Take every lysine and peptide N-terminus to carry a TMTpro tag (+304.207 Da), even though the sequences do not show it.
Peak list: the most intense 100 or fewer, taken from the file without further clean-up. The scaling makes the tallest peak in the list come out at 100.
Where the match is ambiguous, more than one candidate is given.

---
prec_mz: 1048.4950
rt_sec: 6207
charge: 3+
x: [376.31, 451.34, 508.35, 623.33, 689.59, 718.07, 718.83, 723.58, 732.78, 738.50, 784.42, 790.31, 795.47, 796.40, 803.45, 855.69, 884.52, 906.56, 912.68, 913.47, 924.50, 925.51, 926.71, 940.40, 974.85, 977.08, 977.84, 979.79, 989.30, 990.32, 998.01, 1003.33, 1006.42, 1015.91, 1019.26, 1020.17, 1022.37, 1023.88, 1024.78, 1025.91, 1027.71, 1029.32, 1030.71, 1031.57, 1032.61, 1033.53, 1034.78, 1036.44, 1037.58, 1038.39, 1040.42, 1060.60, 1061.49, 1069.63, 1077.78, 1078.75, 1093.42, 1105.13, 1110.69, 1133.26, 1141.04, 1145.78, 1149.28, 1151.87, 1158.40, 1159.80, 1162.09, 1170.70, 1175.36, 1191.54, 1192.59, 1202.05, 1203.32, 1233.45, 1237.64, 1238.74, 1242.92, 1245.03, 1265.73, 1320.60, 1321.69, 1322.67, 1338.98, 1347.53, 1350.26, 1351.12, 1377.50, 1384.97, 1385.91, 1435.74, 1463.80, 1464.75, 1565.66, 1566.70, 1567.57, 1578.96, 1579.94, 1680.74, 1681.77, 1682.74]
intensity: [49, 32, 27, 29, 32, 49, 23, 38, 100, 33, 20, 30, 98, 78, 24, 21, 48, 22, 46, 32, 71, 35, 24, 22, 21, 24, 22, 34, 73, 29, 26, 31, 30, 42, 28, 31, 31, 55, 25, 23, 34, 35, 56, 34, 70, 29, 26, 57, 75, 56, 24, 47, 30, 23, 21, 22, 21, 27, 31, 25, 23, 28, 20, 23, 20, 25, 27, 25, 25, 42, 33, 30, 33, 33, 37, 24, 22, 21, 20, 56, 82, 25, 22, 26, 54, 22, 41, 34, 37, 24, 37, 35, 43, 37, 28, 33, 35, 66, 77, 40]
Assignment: APSENWAMEGGMDPESLLEGDDGK - 99%
Chemical formula: C121[13C]14H209N29[15N]4O48S2
Explained intensity: 37%
Protein: DNA (cytosine-5)-methyltransferase 1 (DNMT1, P26358)
Location: 838-861
Measured neutral mass: 3142.463 Da
Order not shown by the fragments: P2-N5, W6-A7, P14-E15, S16-L17
Fragment annotation: 376.31 b1, 451.34 y1, 508.35 y2, 623.33 y3, 738.50 y4, 790.31 y12^2, 795.47 y5, 803.45 b5, 855.69 y13^2, 912.68 y15^2, 924.50 y6, 925.51 y6 13C, 977.08 y16^2, 1037.58 y7, 1038.39 y7 13C, 1060.60 b7, 1061.49 b7 13C, 1110.69 b18^2, 1162.09 y19-H2O^2, 1175.36 b19^2, 1191.54 b8, 1192.59 b8 13C, 1237.64 y9, 1238.74 y9 13C, 1320.60 b9, 1347.53 b23^2, 1384.97 y23^2, 1463.80 y11, 1464.75 y11 13C, 1565.66 b12, 1566.70 b12 13C, 1680.74 b13, 1681.77 b13 13C

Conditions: Species: Homo sapiens. The sample: strain: HEK293T; material: cultured cells; extract: AHA-labelled newly synthesized proteins, streptavidin enrichment. enzyme=trypsin. Fragmentation: CID; instrument: Orbitrap Fusion Lumos. The fragment scans are low resolution (about ±0.5 m/z).